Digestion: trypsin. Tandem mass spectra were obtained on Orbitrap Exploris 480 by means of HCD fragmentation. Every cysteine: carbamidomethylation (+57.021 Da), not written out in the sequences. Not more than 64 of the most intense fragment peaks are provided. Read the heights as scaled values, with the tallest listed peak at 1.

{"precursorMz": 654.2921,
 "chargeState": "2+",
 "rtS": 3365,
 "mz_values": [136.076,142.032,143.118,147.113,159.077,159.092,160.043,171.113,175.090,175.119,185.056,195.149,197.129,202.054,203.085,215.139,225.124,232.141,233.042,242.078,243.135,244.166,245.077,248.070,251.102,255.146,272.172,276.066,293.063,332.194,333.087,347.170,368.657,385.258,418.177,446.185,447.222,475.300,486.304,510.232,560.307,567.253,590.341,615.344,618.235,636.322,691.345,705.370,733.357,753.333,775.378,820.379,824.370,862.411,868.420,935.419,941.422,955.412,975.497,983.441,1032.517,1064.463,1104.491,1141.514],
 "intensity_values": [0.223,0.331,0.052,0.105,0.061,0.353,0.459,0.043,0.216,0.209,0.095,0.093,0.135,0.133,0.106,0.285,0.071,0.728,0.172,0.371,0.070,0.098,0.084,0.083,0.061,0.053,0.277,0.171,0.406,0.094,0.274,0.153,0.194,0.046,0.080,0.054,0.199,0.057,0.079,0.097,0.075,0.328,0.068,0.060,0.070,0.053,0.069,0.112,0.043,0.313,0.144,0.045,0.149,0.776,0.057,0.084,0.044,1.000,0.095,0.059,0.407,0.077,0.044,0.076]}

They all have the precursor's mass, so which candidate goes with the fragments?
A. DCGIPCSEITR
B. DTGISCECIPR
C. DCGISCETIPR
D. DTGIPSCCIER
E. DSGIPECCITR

Best fit: C
Matched b and y ions per candidate: 6 for A, 3 for B, 11 for C, 1 for D and 2 for E.

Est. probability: 99%
Labelled peaks: 175.119 (y1+), 272.172 (y2+), 385.258 (y3+), 486.304 (y4+), 615.344 (y5+), 775.378 (y6+), 862.411 (y7+), 975.497 (y8+), 1032.517 (y9+), 276.066 (b2+), 333.087 (b3+), 255.146 (y2-NH3+), 248.070 (a2+), 418.177 (internal CGIS)